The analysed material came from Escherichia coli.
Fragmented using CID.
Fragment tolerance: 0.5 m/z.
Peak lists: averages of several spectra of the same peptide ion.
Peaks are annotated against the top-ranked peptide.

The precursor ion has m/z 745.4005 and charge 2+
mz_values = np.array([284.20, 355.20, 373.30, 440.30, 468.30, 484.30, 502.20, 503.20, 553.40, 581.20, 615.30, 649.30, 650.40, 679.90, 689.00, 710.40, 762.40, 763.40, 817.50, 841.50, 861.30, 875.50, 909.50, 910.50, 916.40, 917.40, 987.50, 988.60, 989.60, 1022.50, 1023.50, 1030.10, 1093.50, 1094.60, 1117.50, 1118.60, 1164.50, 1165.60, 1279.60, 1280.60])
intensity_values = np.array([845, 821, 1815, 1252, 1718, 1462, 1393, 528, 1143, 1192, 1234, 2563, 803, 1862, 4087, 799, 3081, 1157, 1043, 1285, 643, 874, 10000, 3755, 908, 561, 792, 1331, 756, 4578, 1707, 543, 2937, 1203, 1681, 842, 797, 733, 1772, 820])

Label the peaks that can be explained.
y3+: 373.30
y4+: 502.20
y5+: 649.30
y6+: 762.40
y7+: 909.50
y8+: 1022.50
y9+: 1093.50
y10+: 1164.50
y11+: 1279.60
y12++: 689.00
b5+: 468.30
b6+: 581.20
b8+: 841.50
b9+: 988.60
b10+: 1117.50
y3-H2O+: 355.20
y4-H2O+: 484.30
y12-H2O++: 679.90
b7-H2O+: 710.40
a5+: 440.30
y4+ isotope: 503.20
y5+ isotope: 650.40
y6+ isotope: 763.40
y7+ isotope: 910.50
b9+ isotope: 989.60
y8+ isotope: 1023.50
y9+ isotope: 1094.60
b10+ isotope: 1118.60
y10+ isotope: 1165.60
y11+ isotope: 1280.60

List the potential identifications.
- LPDAAIFLFEPEK - confident, 99%